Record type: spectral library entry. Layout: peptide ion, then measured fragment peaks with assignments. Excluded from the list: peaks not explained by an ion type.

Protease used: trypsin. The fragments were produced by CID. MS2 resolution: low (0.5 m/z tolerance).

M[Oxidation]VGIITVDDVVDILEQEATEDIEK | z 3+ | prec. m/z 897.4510
504.3	62	y4
530.2	22	b5
579.9	17	b11++
615.3	14	y5-H2O
633.4	35	y5
634.4	13	y5 isotope
716.3	16	y6-H2O
730.4	15	b7
734.4	48	y6
750.3	23	b14++
805.5	49	y7
845.4	17	b8
879.2	25	b16++
916.4	15	y8-H2O
917.5	19	y8-NH3
934.5	43	y8
935.7	13	y8 isotope
943.7	89	b17++
960.4	16	b9
979.2	63	b18++
1020.6	32	b19-H2O++
1029.7	72	b19++
1044.5	24	y9-H2O
1059.5	21	b10
1062.6	34	y9
1063.6	15	y9 isotope
1085.0	69	b20-H2O++
1094.2	100	b20++
1137.8	25	y20++
1151.8	26	b21++
1158.5	63	b11
1159.7	20	b11 isotope
1173.6	14	y10-H2O
1191.6	27	y10
1192.7	15	y10 isotope
1208.0	37	b22++
1272.9	80	b23++
1368.8	14	b13-H2O
1386.7	61	b13
1387.7	37	b13 isotope
1499.8	36	b14
1628.9	19	b15
1756.8	13	b16
Confidence: near certain, 99%

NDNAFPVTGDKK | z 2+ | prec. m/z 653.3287
275.2	7	y2
344.0	6	b3
415.1	16	b4
534.3	6	a5
545.2	16	b5-NH3
548.3	7	y5
562.2	15	b5
563.3	6	b5 isotope
596.4	16	y11++
644.5	100	precursor-H2O++
744.4	80	y7
745.4	23	y7 isotope
831.5	14	a8
891.5	33	y8
892.5	16	y8 isotope
962.5	8	y9
1031.4	7	b10
Confidence: very likely, 90%